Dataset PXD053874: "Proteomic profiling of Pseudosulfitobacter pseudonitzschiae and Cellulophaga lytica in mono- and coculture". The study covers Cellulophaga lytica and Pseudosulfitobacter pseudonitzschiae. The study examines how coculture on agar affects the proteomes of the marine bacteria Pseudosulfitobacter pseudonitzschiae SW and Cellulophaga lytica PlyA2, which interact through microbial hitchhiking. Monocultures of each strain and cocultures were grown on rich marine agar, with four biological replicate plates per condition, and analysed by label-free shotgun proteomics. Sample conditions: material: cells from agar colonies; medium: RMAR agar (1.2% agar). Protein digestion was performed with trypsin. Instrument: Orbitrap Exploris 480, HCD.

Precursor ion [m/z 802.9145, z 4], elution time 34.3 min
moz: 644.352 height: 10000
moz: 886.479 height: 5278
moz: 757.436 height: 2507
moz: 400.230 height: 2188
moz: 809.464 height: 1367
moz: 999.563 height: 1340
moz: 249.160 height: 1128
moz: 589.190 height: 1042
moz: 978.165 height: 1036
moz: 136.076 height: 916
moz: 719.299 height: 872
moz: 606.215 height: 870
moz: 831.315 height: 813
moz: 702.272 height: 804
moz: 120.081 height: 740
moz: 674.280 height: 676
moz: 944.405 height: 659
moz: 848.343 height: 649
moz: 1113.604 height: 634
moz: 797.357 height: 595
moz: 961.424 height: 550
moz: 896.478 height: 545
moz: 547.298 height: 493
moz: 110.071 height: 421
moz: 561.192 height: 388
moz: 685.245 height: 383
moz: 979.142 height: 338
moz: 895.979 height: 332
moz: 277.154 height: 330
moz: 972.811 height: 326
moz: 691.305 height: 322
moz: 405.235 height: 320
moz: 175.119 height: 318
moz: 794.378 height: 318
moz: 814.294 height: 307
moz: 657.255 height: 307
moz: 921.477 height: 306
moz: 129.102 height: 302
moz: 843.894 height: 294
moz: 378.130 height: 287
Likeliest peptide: LYGNDNAIENWKIEGDALVFHPPTNRPK 60%
Fragment ions:
moz: 644.352 height: 10000 annotation: n/a
moz: 886.479 height: 5278 annotation: n/a
moz: 757.436 height: 2507 annotation: n/a
moz: 400.230 height: 2188 annotation: n/a
moz: 809.464 height: 1367 annotation: y7
moz: 999.563 height: 1340 annotation: n/a
moz: 249.160 height: 1128 annotation: a2
moz: 589.190 height: 1042 annotation: n/a
moz: 978.165 height: 1036 annotation: y26(3+)
moz: 136.076 height: 916 annotation: imm(Y)
moz: 719.299 height: 872 annotation: n/a
moz: 606.215 height: 870 annotation: n/a
moz: 831.315 height: 813 annotation: n/a
moz: 702.272 height: 804 annotation: n/a
moz: 120.081 height: 740 annotation: imm(F)
moz: 674.280 height: 676 annotation: n/a
moz: 944.405 height: 659 annotation: n/a
moz: 848.343 height: 649 annotation: n/a
moz: 1113.604 height: 634 annotation: n/a
moz: 797.357 height: 595 annotation: n/a
moz: 961.424 height: 550 annotation: n/a
moz: 896.478 height: 545 annotation: y16(2+) isotope
moz: 547.298 height: 493 annotation: y9(2+)
moz: 110.071 height: 421 annotation: imm(H)
moz: 561.192 height: 388 annotation: n/a
moz: 685.245 height: 383 annotation: n/a
moz: 979.142 height: 338 annotation: n/a
moz: 895.979 height: 332 annotation: y16(2+)
moz: 277.154 height: 330 annotation: b2
moz: 972.811 height: 326 annotation: n/a
moz: 691.305 height: 322 annotation: n/a
moz: 405.235 height: 320 annotation: y7(2+)
moz: 175.119 height: 318 annotation: n/a
moz: 794.378 height: 318 annotation: n/a
moz: 814.294 height: 307 annotation: n/a
moz: 657.255 height: 307 annotation: n/a
moz: 921.477 height: 306 annotation: n/a
moz: 129.102 height: 302 annotation: y1-H2O
moz: 843.894 height: 294 annotation: n/a
moz: 378.130 height: 287 annotation: n/a
Probable second peptide in the scan: FDDNNIEIPFPQR, 2+, precursor 802.89. Ions: y1 at 175.119 | b3 at 378.130 | y3 at 400.230 | b5 at 606.215 | y5 at 644.352 | b6 at 719.299 | y6 at 757.436 | b7 at 848.343 | y7 at 886.479 | b8 at 961.424 | y8 at 999.563 | y9 at 1113.604